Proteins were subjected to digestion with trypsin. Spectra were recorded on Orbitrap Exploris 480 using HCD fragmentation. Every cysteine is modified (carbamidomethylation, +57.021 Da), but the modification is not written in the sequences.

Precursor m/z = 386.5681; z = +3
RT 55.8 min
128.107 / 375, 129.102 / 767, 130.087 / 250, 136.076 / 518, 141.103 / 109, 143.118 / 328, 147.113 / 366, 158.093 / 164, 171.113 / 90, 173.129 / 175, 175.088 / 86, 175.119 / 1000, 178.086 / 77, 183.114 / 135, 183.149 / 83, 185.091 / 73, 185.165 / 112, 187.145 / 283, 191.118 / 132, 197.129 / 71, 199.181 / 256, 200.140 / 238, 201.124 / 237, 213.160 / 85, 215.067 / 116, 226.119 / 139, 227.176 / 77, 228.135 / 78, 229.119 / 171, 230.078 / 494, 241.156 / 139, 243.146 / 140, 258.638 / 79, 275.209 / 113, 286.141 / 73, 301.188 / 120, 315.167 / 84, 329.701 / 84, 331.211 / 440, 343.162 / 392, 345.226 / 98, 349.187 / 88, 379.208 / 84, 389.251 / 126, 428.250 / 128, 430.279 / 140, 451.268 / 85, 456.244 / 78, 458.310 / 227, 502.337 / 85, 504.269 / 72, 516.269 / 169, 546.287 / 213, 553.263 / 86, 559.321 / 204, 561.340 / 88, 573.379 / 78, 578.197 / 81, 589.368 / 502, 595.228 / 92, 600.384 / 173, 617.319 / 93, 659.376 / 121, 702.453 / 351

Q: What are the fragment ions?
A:
ion	m/z
y1 +K	147.113
y2 +K	275.209
y3 +N	389.251
y4 +L	502.337
y5 +S	589.368
y6 +I	702.453
b2 +LD	229.119
b3 +N	343.162
b4 +I	456.244
y1-H2O	129.102
y1-NH3	130.087
a2	201.124
a3	315.167
a4	428.250

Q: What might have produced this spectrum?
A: {"LDNIISLNKK": "99%"}

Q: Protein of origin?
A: BmP109 (692367, O15997), residues 149 to 158; it is shared, with other genes numbering 1.

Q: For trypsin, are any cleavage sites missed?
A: No cut occurred after K9, so the count is 1.